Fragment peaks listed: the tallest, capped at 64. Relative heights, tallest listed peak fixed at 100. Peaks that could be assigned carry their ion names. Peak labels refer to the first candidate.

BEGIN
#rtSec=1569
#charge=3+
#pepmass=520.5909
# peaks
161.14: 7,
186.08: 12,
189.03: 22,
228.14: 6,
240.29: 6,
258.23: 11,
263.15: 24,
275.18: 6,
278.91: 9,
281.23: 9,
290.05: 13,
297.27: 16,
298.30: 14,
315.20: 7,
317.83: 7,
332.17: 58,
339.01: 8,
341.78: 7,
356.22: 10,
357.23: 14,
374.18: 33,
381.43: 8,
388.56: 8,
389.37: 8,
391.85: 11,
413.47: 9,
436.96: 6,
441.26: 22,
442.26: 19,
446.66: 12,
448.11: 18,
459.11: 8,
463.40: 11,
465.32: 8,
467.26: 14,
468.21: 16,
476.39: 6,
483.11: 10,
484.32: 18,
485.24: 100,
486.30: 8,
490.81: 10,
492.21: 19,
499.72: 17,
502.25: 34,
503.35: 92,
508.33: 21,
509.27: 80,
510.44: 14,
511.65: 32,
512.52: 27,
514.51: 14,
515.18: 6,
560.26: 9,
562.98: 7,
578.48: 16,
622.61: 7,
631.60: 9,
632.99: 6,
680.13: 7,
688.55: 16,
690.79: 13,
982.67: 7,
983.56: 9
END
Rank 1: not identified
Neutral mass: 1558.751 Da

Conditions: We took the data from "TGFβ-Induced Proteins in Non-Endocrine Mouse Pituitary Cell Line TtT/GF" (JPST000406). The sample derives from Mus musculus. Recorded for this sample: strain: TtT/GF; material: cultured cells; silac mix: vehicle (light) and SB431542 TGFβ receptor I inhibitor (heavy); fraction: fraction 22. Digestion enzyme: trypsin. MS instrument: LTQ Orbitrap. Low-resolution MS/MS; allow 0.5 m/z on fragment masses.